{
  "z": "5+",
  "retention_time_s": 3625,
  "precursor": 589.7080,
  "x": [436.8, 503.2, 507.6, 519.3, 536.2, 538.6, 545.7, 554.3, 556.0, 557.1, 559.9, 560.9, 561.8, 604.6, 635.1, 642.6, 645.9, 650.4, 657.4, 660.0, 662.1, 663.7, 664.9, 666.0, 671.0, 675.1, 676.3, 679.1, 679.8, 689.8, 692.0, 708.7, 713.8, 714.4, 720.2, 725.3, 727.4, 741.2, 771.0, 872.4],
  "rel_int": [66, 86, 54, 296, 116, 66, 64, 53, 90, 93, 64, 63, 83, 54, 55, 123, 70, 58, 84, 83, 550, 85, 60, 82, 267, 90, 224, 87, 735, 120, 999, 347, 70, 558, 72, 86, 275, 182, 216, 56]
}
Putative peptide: DDAPRAVFPSIVGRPRHHGIMVGM[Oxidation]GQK
Confidence: 0.75
Alternative assignments: DDAPRAVFPSIVGRPRHHGIM[Oxidation]VGMGQK - 0.10
Precursor neutral mass: 2943.504 Da
Peak labels for the leading candidate: 436.8 (b8 2+); 519.3 (y5-NH3); 536.2 (y5); 663.7 (b13 2+); 692.0 (y19 3+); 725.3 (b7); 771.0 (b21 3+); 872.4 (b8)

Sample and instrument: This sample is of Schizosaccharomyces pombe OY26 origin. Experimental condition: strain: oy26; material: whole cell lysate; extract: in-gel digest with AspN. The peptides result from digestion with Asp-N. Peptides were fragmented with CID and the spectra were recorded on LTQ Orbitrap Elite. The fragment scans are low resolution (about ±0.5 m/z).